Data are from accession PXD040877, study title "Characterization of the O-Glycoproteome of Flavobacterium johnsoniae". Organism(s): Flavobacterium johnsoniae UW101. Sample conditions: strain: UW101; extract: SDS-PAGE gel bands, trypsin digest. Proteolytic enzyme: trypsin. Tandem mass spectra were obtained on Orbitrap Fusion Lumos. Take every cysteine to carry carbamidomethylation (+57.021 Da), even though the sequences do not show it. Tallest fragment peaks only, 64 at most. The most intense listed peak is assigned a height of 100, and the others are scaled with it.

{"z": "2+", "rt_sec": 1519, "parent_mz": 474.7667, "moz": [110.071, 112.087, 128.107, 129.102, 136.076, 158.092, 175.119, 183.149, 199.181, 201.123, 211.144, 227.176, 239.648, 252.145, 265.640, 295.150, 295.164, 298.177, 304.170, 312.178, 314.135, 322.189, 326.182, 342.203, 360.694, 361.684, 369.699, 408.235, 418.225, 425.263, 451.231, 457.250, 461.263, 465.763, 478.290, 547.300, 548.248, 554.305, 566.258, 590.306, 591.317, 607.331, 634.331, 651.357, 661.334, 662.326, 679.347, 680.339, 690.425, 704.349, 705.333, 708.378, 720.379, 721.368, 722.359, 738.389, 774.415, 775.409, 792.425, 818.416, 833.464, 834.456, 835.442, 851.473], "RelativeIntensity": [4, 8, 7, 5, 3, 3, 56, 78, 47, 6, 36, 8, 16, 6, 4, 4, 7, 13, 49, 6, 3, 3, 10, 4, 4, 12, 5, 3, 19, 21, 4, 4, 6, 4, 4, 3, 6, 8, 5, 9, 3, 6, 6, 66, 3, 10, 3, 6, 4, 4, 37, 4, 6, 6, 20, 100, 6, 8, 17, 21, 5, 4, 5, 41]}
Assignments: 175.119 = y1 | 312.178 = y2 | 425.263 = y3 | 554.305 = y4 | 651.357 = y5 | 326.182 = y5^2 | 738.389 = y6 | 369.699 = y6^2 | 851.473 = y7 | 211.144 = b2 | 298.177 = b3 | 774.415 = b7 | 158.092 = y1-17 | 295.150 = y2-17 | 408.235 = y3-17 | 634.331 = y5-17 | 720.379 = y6-18 | 721.368 = y6-17 | 360.694 = y6-18^2 | 833.464 = y7-18 | 183.149 = a2 | 465.763 = prec-18^2 | 201.123 = int LS | 314.135 = int SPE | 110.071 = imm(H) | 112.087 = imm(R-17)
Leading candidate: PLSPEIHR 0.99
PTMs: none; Monoisotopic mass: 947.5189 Da; Precursor mass error: -0.0 ppm; Backbone bonds with an ion: 7 of 7; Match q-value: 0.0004; Protein: PKD domain containing protein (Fjoh_0604, A5FMD4); Position in protein: 724-731; Species: Flavobacterium johnsoniae; Specificity: one end was not made by the enzyme; Order not shown by the fragments: none